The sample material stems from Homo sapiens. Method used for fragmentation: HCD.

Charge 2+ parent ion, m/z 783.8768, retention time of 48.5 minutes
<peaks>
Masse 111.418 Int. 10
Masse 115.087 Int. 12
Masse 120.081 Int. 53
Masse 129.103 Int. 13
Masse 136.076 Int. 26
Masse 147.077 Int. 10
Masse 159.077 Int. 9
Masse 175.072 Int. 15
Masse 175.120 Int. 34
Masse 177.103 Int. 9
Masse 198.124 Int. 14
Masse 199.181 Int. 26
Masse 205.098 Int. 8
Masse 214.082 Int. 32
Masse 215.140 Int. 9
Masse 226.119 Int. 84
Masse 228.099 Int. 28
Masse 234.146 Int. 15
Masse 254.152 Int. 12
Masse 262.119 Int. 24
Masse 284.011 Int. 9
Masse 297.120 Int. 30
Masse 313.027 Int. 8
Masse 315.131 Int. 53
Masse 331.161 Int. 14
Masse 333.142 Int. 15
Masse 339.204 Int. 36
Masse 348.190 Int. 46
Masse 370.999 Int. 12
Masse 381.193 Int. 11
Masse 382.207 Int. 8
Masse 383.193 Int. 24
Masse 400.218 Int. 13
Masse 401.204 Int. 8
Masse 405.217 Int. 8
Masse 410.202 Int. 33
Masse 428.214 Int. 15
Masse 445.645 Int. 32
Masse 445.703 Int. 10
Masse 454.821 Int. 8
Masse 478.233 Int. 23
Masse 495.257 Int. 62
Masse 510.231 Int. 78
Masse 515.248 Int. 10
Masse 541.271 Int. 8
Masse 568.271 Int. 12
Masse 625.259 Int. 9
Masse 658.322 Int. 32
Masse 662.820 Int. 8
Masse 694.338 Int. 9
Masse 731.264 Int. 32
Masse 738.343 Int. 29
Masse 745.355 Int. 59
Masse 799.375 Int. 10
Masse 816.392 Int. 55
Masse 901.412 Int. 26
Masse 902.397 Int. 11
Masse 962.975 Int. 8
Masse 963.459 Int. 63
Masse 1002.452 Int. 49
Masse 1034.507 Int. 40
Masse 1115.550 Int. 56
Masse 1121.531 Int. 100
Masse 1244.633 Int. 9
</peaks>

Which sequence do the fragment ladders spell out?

The precursor ion (m/z 783.8768, charge 2+) has a neutral mass of 1565.739 Da.

y-ion ladder, read starting at the C-terminus, from H2O plus a proton (19.018):
y2 234.146: +215.128 = tentatively K + S, order unknown
y3 348.190: +114.044 = N
y4 495.257: +147.067 = F
y5 658.322: +163.065 = Y
y6 745.355: +87.033 = S
y7 816.392: +71.037 = A
y8 963.459: +147.067 = F
y9 1034.507: +71.048 = A
y10 1121.531: +87.024 = S
Going from the last y ion to the whole peptide (MH+): 445.22 = unidentified residues

With a proton (1.007) as the starting point, the b ladder from the N-terminus reads:
b2 175.072: +174.065 = tentatively S + S
b4 333.142: +158.070 = tentatively A + S, or G + T, order unknown

From b 333.142, y 1121.531 and the neutral mass: 113.08 = L/I

So far the sequence reads [174.065][158.070]LSAFASYFN[215.128], with masses in place of the unread parts. Any L could be I.

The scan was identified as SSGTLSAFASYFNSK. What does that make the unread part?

174.065 Da is SS, whose residues add up to 174.064.
158.070 Da is GT, whose residues add up to 158.069.
215.128 Da is SK, whose residues add up to 215.127.
The whole peptide comes to 1565.736 Da, against 1565.739 measured.

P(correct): 99%
Fragment matches:
234.146: y2
348.190: y3
495.257: y4
658.322: y5
745.355: y6
816.392: y7
963.459: y8
1034.507: y9
1121.531: y10
175.072: b2
333.142: b4
129.103: y1-H2O
331.161: y3-NH3
478.233: y4-NH3
214.082: b3-H2O
315.131: b4-H2O
428.214: b5-H2O
515.248: b6-H2O
147.077: a2
159.077: int. GT
215.140: int. TL
262.119: int. FN
120.081: F immonium
136.076: Y immonium